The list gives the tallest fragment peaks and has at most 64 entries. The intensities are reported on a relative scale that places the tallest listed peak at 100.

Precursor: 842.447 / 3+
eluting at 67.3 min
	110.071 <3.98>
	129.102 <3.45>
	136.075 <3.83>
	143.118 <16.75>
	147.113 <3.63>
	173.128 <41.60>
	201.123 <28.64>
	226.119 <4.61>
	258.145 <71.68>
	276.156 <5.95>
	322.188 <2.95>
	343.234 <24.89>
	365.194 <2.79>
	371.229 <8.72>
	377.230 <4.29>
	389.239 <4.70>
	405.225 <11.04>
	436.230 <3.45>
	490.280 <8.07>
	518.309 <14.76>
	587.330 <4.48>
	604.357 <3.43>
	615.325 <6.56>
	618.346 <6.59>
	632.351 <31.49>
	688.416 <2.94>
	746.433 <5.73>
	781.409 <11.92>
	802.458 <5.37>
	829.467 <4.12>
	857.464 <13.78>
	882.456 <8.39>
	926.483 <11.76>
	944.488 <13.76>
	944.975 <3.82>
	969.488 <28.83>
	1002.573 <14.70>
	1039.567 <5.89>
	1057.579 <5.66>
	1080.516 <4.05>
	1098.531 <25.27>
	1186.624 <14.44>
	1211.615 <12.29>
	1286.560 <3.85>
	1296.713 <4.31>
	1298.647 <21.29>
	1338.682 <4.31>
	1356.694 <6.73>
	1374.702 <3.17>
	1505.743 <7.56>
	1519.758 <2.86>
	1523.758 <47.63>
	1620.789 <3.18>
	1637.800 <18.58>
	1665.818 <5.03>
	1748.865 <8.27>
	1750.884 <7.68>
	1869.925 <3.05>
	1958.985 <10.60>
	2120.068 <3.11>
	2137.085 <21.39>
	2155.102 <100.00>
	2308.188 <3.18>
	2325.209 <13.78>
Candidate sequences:
1. SLGIPVAHLNPQSLESTYQTIEK | 99%
Mods: none; Chemical formula: C112H181N29O37; Theoretical neutral mass: 2524.3173 Da; Explained intensity: 80%; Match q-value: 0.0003; Precursor neutral mass: 2524.319 Da; Residues the ladder does not order: S1-L2, P5-V6, A7-H8, P11-Q12, Q19-T20
Labelled peaks:
y1	147.113
y2	276.156
y3	389.239
y5	618.346
y6	781.409
y7	882.456
y8	969.488
y9	1098.531
y10	1211.615
y11	1298.647
y13	1523.758
y14	1637.800
y15	1750.884
y17	1958.985
y19	2155.102
y21	2325.209
b2	201.123
b3	258.145
b4	371.229
b10	1002.573
b20	2137.085
y1-H2O	129.102
y9-H2O	1080.516
y13-H2O	1505.743
y14-NH3	1620.789
y16-H2O	1869.925
y21-NH3	2308.188
b13-H2O	1296.713
b20-NH3	2120.068
a2	173.128
a4	343.234
internal PQ	226.119
internal AHL	322.188
internal HLN	365.194
internal PVAH	405.225
internal AHLN	436.230
internal PVAHL	518.309
internal PVAHLN	632.351
imm H	110.071
imm Y	136.075

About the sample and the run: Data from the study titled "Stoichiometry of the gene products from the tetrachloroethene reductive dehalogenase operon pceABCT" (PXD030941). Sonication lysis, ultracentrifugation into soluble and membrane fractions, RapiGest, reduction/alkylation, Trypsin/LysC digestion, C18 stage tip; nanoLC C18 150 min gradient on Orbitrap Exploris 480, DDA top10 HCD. Proteolysis was carried out with trypsin. The data come from Orbitrap Exploris 480.